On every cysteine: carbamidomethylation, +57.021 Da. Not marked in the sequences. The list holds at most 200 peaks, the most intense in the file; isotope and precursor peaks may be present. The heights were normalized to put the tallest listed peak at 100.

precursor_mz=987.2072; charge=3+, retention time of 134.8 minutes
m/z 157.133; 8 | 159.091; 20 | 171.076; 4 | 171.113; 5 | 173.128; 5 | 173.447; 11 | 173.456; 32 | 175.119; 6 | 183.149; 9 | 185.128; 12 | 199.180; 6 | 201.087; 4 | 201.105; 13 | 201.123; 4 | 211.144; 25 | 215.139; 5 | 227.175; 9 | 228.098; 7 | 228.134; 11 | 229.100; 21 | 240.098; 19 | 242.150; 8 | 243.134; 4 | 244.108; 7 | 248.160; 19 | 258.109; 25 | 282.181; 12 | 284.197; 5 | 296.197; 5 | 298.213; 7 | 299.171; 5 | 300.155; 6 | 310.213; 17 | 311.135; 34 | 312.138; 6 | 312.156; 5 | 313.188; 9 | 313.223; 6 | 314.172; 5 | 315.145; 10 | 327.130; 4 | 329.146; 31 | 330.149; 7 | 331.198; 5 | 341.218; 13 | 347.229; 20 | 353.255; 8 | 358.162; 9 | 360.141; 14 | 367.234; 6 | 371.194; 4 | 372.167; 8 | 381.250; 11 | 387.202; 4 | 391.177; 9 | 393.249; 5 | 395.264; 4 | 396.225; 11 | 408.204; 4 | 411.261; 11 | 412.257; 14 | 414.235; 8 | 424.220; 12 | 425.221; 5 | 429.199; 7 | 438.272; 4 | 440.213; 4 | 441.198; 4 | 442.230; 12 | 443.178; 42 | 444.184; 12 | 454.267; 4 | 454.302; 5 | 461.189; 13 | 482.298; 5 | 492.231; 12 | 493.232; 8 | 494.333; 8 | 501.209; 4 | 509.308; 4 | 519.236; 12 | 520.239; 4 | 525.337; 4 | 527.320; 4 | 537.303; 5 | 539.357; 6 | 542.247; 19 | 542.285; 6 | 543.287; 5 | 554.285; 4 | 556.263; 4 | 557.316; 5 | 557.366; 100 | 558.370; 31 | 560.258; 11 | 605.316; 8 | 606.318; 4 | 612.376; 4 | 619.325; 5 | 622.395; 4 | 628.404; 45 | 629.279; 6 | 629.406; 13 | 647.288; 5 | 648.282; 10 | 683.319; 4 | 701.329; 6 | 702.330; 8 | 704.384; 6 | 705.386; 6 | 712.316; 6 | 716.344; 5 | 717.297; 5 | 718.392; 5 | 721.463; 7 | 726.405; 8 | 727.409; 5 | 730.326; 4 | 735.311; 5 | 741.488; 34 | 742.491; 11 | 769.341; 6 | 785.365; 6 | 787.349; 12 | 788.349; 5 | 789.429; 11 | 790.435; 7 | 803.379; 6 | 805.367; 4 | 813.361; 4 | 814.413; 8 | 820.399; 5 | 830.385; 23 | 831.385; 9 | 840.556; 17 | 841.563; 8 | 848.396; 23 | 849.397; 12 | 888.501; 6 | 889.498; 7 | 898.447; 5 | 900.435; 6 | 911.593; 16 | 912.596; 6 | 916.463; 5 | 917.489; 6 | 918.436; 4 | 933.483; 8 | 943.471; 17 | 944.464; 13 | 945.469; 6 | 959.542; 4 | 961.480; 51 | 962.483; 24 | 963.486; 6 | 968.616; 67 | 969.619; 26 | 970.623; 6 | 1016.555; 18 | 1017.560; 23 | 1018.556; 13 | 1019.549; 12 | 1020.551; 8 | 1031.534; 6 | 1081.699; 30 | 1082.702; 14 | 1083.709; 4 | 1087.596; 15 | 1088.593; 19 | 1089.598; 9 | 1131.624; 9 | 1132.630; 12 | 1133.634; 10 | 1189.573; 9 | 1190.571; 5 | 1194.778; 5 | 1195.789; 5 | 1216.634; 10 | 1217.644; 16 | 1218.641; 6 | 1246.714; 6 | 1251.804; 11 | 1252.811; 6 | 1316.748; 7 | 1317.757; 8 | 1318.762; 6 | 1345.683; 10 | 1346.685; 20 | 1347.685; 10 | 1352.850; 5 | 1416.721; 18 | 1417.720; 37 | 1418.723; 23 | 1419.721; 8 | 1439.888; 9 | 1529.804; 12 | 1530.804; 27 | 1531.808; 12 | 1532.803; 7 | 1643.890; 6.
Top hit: FGWQESLIPMMTVSTGIIGAVIAPLVTK
Confidence: very strong
Modified residues: none
Calculated mass: 2958.5963 Da
Precursor error: +1.2 ppm
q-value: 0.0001
Source protein: LrgB-like protein (lrgB, D5REK9)
Location: 148-175
Measured neutral mass: 2958.600 Da
Annotated peaks: y2 248.160, y3 347.229, y5 557.366, y6 628.404, y7 741.488, y8 840.556, y9 911.593, y10 968.616, y11 1081.699, y12 1194.778, y13 1251.804, y14 1352.850, y15 1439.888, b3 391.177, b4 519.236, b5 648.282, b6 735.311, b7 848.396, b8 961.480, b10 1189.573, y5-H2O 539.357, b6-H2O 717.297, b7-H2O 830.385, b8-H2O 943.471, a7 820.399, a8 933.483, internal-GAV 228.134, internal-IGA 242.150, internal-IAP 282.181, internal-GII 284.197, internal-PLV 310.213, internal-GIIG 341.218, internal-PMM 360.141, internal-GWQ 372.167, internal-VIAP 381.250, internal-IAPL 395.264, internal-SLIP 411.261, internal-PMMT 461.189, internal-GWQE 501.209, internal-PMMTV 560.258, internal-PMMTVS 647.288, Imm-W 159.091, b4 iso1 520.239, y5 iso1 558.370, y6 iso1 629.406, y7 iso1 742.491, b7-H2O iso1 831.385, y8 iso1 841.563, b7 iso1 849.397, y9 iso1 912.596, b8 iso1 962.483, b8 iso2 963.486, y10 iso1 969.619, y10 iso2 970.623, y11 iso1 1082.702, y11 iso2 1083.709, b10 iso1 1190.571, y12 iso1 1195.789, y13 iso1 1252.811
Probably co-isolated: EQAIIAEEAGAVAVMALER/2 at m/z 986.02, with y1 175.119, b2 258.109, b3 329.146, b4 442.230, y5 619.325, y6 718.392, y7 789.429, y8 888.501, y9 959.542, y10 1016.555, y11 1087.596, y12 1216.634, y13 1345.683, y14 1416.721, y15 1529.804

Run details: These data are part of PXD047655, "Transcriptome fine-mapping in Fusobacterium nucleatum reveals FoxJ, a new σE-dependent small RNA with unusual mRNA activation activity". The specimen is from Fusobacterium nucleatum subsp. nucleatum ATCC 23726. Digestion of the proteins employed trypsin. Data were collected with HCD fragmentation on Orbitrap Fusion.